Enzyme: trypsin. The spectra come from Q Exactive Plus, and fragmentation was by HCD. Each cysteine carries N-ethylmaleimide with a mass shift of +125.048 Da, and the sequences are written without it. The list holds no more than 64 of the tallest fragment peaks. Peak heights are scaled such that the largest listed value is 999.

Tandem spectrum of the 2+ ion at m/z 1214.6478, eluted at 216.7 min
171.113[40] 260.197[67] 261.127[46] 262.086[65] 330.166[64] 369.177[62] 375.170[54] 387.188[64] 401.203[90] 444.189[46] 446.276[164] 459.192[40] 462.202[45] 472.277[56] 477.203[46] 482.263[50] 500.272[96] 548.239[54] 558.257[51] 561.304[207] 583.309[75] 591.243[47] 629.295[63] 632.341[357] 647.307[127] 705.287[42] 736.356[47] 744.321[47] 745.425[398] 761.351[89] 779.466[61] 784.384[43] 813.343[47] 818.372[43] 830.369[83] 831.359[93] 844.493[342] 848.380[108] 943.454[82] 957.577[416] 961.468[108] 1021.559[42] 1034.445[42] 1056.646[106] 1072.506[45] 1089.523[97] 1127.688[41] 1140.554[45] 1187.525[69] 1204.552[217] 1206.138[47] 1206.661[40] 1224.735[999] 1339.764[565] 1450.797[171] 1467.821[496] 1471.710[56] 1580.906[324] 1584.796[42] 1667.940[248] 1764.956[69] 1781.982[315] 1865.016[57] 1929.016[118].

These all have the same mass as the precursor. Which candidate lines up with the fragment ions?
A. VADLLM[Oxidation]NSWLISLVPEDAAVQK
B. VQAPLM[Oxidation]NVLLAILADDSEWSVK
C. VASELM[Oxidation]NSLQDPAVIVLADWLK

Candidate C. Matched b and y ions per candidate: 1 for A, 0 for B and 28 for C.

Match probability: 0.99
Peak labels: b2 = 171.11 | y2 = 260.20 | int. LM[Oxidation] = 261.13 | int. M[Oxidation]N = 262.09 | int. SEL = 330.17 | b4-H2O = 369.18 | int. LM[Oxidation]N = 375.17 | b4 = 387.19 | int. ASEL = 401.20 | y3 = 446.28 | int. LM[Oxidation]NS = 462.20 | a5 = 472.28 | int. SELM[Oxidation] = 477.20 | b5-H2O = 482.26 | b5 = 500.27 | y4 = 561.30 | b6-CH4SO = 583.31 | b6-H2O = 629.30 | y5 = 632.34 | b6 = 647.31 | b7-NH3 = 744.32 | y6 = 745.43 | b7 = 761.35 | b8-CH4SO = 784.38 | b8-H2O = 830.37 | b8-NH3 = 831.36 | y7 = 844.49 | b8 = 848.38 | b9-H2O = 943.45 | y8 = 957.58 | b9 = 961.47 | y18++ = 1021.56 | y9 = 1056.65 | b10-NH3 = 1072.51 | b10 = 1089.52 | y10 = 1127.69 | b11-CH4SO = 1140.55 | b11-NH3 = 1187.53 | b11 = 1204.55 | precursor-NH3++ = 1206.14 | y11 = 1224.74 | y12 = 1339.76 | y13-NH3 = 1450.80 | y13 = 1467.82 | b14 = 1471.71 | y14 = 1580.91 | b15 = 1584.80 | y15 = 1667.94 | y16-NH3 = 1764.96 | y16 = 1781.98 | y17-CH4SO = 1865.02 | y17 = 1929.02